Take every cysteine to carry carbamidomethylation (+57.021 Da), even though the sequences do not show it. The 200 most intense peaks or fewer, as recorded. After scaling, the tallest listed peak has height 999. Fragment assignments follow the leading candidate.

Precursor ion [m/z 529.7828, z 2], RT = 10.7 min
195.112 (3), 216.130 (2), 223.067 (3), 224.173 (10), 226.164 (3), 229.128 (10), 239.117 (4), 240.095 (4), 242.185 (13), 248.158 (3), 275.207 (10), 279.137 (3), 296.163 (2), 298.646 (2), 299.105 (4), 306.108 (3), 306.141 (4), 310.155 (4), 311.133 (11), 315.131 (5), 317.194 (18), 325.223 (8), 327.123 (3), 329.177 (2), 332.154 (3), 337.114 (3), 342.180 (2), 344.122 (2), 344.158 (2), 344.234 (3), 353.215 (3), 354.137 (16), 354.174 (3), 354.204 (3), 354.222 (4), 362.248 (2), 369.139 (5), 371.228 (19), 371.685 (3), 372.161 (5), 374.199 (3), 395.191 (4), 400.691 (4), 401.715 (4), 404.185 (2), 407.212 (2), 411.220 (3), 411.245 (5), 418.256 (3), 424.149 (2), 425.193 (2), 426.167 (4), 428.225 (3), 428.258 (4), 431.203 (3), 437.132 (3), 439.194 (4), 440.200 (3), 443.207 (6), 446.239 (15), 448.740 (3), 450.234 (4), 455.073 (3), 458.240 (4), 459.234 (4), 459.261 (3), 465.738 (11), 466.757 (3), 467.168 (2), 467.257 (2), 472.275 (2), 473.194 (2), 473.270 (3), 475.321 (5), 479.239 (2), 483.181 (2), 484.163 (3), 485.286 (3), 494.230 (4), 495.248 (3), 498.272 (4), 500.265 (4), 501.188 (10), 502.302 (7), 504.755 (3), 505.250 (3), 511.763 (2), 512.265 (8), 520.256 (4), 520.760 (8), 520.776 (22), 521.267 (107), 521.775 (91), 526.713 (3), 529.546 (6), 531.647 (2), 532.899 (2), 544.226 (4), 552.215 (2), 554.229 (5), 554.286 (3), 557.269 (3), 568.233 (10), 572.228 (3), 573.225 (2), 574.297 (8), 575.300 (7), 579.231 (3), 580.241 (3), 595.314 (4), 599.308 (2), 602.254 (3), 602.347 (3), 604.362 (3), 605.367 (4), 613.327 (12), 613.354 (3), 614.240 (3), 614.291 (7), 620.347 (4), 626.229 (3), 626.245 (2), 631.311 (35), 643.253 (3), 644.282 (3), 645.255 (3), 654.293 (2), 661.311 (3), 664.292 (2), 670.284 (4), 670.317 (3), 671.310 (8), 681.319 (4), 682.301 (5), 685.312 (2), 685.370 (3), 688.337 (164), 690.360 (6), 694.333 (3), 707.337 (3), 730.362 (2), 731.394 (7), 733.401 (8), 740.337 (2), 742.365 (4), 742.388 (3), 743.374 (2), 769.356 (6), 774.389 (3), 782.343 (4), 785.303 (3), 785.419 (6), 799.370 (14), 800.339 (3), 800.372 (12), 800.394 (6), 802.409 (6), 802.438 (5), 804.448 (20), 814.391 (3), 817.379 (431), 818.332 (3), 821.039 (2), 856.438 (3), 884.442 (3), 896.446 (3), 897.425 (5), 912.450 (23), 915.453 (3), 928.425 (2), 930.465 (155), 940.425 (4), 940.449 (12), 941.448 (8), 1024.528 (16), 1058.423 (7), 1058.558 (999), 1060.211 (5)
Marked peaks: 317.194 [y3 +AAR], 446.239 [y4 +E], 574.297 [y5 +Q], 631.311 [y6 +G], 688.337 [y7 +G], 817.379 [y8 +E], 930.465 [y9 +I], 465.738 [y9^2], 242.185 [b2 +KI], 371.228 [b3 +E], 428.258 [b4 +G], 613.327 [b6 +GQ], 742.365 [b7 +E], 371.685 [b7^2], 407.212 [b8^2 +A], 884.442 [b9 +A], 229.128 [y2-NH3], 428.225 [y4-H2O], 557.269 [y5-NH3], 279.137 [y5-NH3^2], 614.291 [y6-NH3], 670.317 [y7-H2O], 671.310 [y7-NH3], 799.370 [y8-H2O], 800.339 [y8-NH3], 912.450 [y9-H2O], 224.173 [b2-H2O], 353.215 [b3-H2O], 354.204 [b3-NH3], 411.220 [b4-NH3], 595.314 [b6-H2O], 520.776 [p-H2O^2], 521.267 [p-NH3^2], 1058.558 [p], 315.131 [GQE internal], 743.374 [b7 isotope], 800.372 [y8-H2O isotope]
ID: KIEGGQEAAR [99%]
Molecular formula: C43H75N15O16; Theoretical neutral mass: 1057.5516 Da; Share of listed intensity explained: 76%; Backbone bonds with an ion: 9 of 9; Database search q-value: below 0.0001

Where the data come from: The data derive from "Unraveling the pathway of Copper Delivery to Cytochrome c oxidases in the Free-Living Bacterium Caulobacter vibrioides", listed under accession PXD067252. The biological source of the sample is Caulobacter vibrioides NA1000. Experimental condition: strain: NA1000; material: whole cells. Digestion of the proteins employed trypsin. Analysis was carried out on timsTOF Pro.